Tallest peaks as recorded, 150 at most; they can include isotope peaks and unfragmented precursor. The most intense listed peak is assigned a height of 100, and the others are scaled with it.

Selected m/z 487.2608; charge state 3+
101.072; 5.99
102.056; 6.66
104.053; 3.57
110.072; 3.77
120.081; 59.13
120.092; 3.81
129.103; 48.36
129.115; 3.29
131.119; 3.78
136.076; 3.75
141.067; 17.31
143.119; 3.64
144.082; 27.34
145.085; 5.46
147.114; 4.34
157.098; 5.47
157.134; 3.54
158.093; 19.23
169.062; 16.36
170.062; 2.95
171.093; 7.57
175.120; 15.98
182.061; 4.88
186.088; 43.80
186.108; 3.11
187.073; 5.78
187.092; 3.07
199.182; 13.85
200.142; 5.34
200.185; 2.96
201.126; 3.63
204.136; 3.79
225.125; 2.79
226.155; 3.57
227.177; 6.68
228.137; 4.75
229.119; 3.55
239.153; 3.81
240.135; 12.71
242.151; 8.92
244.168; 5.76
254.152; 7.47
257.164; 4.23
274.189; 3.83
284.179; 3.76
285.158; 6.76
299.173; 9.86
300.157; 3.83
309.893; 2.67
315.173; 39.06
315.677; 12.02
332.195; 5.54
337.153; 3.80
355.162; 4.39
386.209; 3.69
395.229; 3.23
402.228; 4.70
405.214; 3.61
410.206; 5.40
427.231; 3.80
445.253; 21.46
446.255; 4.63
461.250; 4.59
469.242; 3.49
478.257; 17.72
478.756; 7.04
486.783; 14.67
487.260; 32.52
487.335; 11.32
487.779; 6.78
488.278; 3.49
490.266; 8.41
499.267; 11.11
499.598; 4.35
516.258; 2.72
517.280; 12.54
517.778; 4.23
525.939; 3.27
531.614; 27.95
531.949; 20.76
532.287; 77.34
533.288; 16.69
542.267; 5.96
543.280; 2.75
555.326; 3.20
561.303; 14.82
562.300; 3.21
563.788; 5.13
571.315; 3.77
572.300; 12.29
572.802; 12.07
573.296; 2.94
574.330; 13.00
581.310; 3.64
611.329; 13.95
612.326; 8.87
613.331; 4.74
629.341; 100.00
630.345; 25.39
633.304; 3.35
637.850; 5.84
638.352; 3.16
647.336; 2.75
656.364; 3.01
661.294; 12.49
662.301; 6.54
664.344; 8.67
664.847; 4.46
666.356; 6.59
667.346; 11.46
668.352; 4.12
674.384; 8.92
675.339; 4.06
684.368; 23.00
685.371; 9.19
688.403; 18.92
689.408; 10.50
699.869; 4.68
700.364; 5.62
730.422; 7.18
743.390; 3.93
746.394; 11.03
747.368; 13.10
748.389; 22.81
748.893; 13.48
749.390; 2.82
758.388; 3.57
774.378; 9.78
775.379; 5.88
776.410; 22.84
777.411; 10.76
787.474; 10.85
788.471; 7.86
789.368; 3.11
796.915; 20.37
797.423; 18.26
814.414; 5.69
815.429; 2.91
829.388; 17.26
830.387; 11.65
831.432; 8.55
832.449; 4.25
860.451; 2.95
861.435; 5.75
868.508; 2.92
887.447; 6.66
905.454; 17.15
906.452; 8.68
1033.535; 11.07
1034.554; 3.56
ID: ANLQKEFPSGNVR, 99%
PTMs: none
Formula: C63H102N20O20
Precursor error: +1.8 ppm
Share of listed intensity explained: 49%
Backbone bonds with an ion: 10 of 12
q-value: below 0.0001
Assigned peaks:
175.120 y1
274.189 y2
445.253 y4
532.287 y5
629.341 y6
315.173 y6^2
776.410 y7
905.454 y8
517.280 y9^2
581.310 y10^2
637.850 y11^2
186.088 b2
299.173 b3
427.231 b4
555.326 b5
684.368 b6
257.164 y2-NH3
186.108 y3-NH3^2
611.329 y6-H2O
887.447 y8-H2O
572.300 y10-H2O^2
169.062 b2-NH3
410.206 b4-NH3
666.356 b6-H2O
667.346 b6-NH3
814.414 b7-NH3
158.093 a2
487.260 prec^3
200.142 internal NL-CO
228.137 internal NL
242.151 internal LQ
386.209 internal QKE
405.214 internal KEF
101.072 imm Q
102.056 imm E
120.081 imm F
129.115 imm R
187.092 b2+i
315.677 y6^2+i
446.255 y4+i
517.778 y9^2+i
533.288 y5+i
572.802 y10-H2O^2+i
630.345 y6+i
638.352 y11^2+i
668.352 b6-NH3+i
685.371 b6+i
777.411 y7+i
906.452 y8+i

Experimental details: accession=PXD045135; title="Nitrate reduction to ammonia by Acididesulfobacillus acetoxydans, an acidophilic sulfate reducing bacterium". Sample organism: Acididesulfobacillus acetoxydans. Recorded for this sample: strain: DSM 29876; material: cells; medium: anoxic basal medium with glycerol and yeast extract; time: mid-exponential phase; treatment: nitrate as electron acceptor (20 mM nitrate). Protein digestion was performed with trypsin. Spectra from Orbitrap Exploris 480, fragmentation method HCD.